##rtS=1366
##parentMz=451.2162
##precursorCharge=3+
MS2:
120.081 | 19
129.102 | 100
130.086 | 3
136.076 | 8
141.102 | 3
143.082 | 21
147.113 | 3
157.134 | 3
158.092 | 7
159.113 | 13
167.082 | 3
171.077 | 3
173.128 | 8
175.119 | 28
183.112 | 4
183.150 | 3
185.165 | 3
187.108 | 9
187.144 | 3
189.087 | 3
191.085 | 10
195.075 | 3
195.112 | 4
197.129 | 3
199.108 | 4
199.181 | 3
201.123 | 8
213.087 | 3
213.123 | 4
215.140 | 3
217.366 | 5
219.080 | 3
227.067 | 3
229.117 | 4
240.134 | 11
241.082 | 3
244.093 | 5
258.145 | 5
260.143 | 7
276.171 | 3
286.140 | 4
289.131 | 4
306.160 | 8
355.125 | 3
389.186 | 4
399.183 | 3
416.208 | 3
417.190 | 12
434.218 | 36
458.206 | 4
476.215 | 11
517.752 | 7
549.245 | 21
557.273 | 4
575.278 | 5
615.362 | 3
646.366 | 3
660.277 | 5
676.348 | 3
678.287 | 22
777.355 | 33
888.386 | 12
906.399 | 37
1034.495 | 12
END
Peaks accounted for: 906.399 y7, 434.218 y3, 777.355 y6, 175.119 y1, 678.287 y5, 549.245 y4, 159.113 a2, 1034.495 y8, 888.386 y7-H2O, 417.190 y3-NH3, 240.134 int KE-H2O, 476.215 int SMKE, 191.085 int SM-CO, 187.108 b2, 306.160 y2, 201.123 int EV-CO, 158.092 y1-NH3, 260.143 int MK, 517.752 y8^2+, 244.093 int DQ, 660.277 y5-H2O, 258.145 int KE, 229.117 int EV, 557.273 b5-H2O, 289.131 y2-NH3, 389.186 y6^2+, 416.208 y3-H2O, 219.080 int SM
Putative peptide: VSMKEVEDQMR
P(correct): 99%
Next best: nothing close
Theoretical neutral mass: 1350.6272 Da
Matched intensity: 57%
Bonds covered: 9 of 10
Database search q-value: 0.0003
Measured neutral mass: 1350.627 Da

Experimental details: Sample conditions: organism: Alternaria alternata; material: resting conidia. Peptides were generated by digestion with trypsin. The data come from Q Exactive.